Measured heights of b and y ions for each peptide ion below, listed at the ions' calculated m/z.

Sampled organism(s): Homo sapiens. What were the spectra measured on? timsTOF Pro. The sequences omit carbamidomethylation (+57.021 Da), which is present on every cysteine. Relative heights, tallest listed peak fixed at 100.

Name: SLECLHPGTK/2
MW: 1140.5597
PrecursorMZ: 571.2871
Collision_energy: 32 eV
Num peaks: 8
305.182 78 y3
330.166 49 b3
402.235 100 y4
490.197 60 b4
652.378 41 y6
740.340 34 b6
812.408 39 y7
941.451 43 y8

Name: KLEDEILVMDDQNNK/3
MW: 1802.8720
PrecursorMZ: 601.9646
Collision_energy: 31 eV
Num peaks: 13
482.214 47 y8++
486.256 32 b4
503.257 36 y4
595.298 51 y10++
615.298 100 b5
618.284 40 y5
728.383 54 b6
733.311 53 y6
829.391 39 b14++
841.467 44 b7
864.352 53 y7
940.535 27 b8
963.420 28 y8

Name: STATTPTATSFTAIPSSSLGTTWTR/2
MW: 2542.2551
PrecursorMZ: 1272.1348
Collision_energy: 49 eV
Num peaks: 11
276.167 35 y2
563.294 48 y4
660.320 72 b7
721.363 40 y6
731.357 69 b8
832.405 100 b9
1008.511 7 y9
1167.553 61 b12
1192.596 57 y11
1238.590 36 b13
1351.674 23 b14

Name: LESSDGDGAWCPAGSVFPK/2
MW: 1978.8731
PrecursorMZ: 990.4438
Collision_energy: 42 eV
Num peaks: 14
244.166 83 y2
589.246 55 b6
634.356 38 y6
704.273 79 b7
705.393 51 y7
761.295 59 b8
802.446 79 y8
832.332 67 b9
962.476 6 y9
1018.411 40 b10
1148.556 14 y10
1178.442 100 b11
1219.593 32 y11
1448.663 29 y14

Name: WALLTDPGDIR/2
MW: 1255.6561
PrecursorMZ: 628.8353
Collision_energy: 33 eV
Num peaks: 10
258.124 45 b2
288.203 47 y2
371.208 100 b3
484.292 38 b4
557.304 21 y5
672.331 11 y6
773.379 43 y7
886.463 72 y8
999.547 10 y9
1070.584 23 y10

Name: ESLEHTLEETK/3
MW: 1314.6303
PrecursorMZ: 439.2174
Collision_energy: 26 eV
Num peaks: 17
248.160 43 y2
377.203 25 y3
429.222 34 y7++
470.225 25 b8++
493.743 36 y8++
506.246 36 y4
550.285 60 y9++
593.801 44 y10++
596.267 17 b5
619.330 36 y5
697.315 17 b6
720.377 100 y6
810.399 8 b7
857.436 29 y7
939.442 13 b8
986.479 26 y8
1099.563 13 y9

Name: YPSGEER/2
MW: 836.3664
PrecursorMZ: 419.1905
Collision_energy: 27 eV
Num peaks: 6
304.162 70 y2
433.204 38 y3
490.226 64 y4
577.258 87 y5
663.262 43 b6
674.310 100 y6

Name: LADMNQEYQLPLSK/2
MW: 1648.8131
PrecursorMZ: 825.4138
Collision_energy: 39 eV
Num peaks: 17
300.155 49 b3
431.196 100 b4
444.282 65 y4
545.239 33 b5
557.366 43 y5
673.297 65 b6
685.424 38 y6
802.340 48 b7
848.488 64 y7
965.403 43 b8
977.530 57 y8
1093.462 59 b9
1105.589 51 y9
1206.546 63 b10
1219.632 6 y10
1350.672 6 y11
1465.699 67 y12

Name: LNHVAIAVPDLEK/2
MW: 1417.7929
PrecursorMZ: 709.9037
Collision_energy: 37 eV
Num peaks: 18
276.155 29 y2
365.193 83 b3
389.239 50 y3
464.262 30 b4
504.266 23 y4
535.299 53 b5
601.319 75 y5
648.383 45 b6
700.388 93 y6
719.420 60 b7
771.425 100 y7
818.488 39 b8
884.509 41 y8
915.541 25 b9
955.546 74 y9
1030.568 42 b10
1054.614 49 y10
1191.673 27 y11

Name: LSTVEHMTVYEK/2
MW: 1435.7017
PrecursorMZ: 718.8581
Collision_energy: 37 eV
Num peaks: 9
276.155 100 y2
439.219 52 y3
530.282 60 b5
639.335 42 y5
770.375 46 y6
798.381 59 b7
907.434 55 y7
1161.561 6 b10
1236.593 16 y10

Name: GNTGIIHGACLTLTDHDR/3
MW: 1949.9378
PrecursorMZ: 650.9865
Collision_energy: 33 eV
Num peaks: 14
378.685 55 y6++
427.205 100 y3
429.209 35 y7++
542.232 47 y4
598.298 46 b12++
643.279 87 y5
698.325 74 y12++
756.363 75 y6
857.411 36 y7
890.444 27 y16++
981.457 48 b10
1195.589 32 b12
1201.563 24 y10
1258.584 18 y11

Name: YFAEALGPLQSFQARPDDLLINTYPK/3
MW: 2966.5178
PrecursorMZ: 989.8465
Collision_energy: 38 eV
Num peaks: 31
244.166 13 y2
311.139 16 b2
382.176 20 b3
511.219 25 b4
582.256 39 b5
622.320 16 y5
644.843 25 y11++
695.340 35 b6
722.893 12 y12++
735.404 12 y6
752.361 52 b7
758.412 34 y13++
822.441 20 y14++
840.431 34 b15++
848.488 4 y7
895.975 33 y15++
939.491 31 y16++
946.471 5 b17++
962.498 16 b9
1003.521 19 y17++
1060.063 25 y18++
1076.599 8 y9
1090.557 25 b10
1108.589 25 y19++
1137.100 100 y20++
1193.642 59 y21++
1229.160 36 y22++
1230.632 6 b22++
1288.678 16 y11
1293.682 18 y23++
1329.200 20 y24++

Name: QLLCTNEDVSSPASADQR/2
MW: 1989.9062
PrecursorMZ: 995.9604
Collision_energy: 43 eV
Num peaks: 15
242.150 89 b2
303.178 43 y2
576.274 65 y5
616.312 64 b5
744.363 100 y7
831.396 66 y8
859.398 90 b7
918.428 57 y9
974.425 82 b8
1017.496 80 y10
1132.523 41 y11
1261.566 30 y12
1375.608 49 y13
1476.656 65 y14
1573.716 65 b15